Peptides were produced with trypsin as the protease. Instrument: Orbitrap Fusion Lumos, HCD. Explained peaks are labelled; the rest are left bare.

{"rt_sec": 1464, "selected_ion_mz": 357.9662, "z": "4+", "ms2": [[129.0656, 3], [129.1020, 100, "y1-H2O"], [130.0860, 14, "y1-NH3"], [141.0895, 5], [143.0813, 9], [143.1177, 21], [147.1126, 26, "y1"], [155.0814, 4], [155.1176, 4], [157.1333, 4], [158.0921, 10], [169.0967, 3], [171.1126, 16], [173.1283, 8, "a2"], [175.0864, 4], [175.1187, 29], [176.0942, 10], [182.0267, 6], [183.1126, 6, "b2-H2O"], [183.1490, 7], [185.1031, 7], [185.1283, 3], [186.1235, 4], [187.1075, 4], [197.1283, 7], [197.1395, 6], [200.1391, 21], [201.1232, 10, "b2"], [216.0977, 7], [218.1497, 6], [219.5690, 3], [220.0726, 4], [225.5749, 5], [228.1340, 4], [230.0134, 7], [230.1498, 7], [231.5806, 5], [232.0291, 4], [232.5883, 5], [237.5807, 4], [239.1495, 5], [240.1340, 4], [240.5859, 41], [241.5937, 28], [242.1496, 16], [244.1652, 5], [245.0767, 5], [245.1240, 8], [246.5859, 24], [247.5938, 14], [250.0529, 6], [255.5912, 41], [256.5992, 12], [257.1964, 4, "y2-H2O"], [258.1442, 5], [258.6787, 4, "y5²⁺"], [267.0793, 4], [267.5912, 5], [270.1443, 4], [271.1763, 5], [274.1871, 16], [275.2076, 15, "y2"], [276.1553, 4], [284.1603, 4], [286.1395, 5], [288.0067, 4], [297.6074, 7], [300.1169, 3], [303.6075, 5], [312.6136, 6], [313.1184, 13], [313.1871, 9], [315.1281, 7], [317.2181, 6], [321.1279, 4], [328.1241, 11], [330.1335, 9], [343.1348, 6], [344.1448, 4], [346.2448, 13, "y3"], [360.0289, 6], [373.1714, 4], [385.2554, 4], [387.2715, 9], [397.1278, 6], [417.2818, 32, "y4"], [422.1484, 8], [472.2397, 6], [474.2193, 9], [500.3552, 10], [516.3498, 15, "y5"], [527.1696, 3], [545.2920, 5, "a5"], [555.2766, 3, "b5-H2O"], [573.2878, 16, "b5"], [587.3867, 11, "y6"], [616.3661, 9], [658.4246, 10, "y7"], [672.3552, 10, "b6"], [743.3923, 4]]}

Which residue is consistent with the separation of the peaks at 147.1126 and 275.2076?
gap=128.0950; residue=lysine (K); residue mass=128.0950

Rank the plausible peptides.
VTKEDVVAAVAAKK
Conf.: 0.99

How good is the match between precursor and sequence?
The theoretical m/z is 357.9660, which gives an error of +0.6 ppm.

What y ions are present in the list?
y1, y2, y3, y4, y5, y6 and y7.

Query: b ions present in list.
b2, b5 and b6.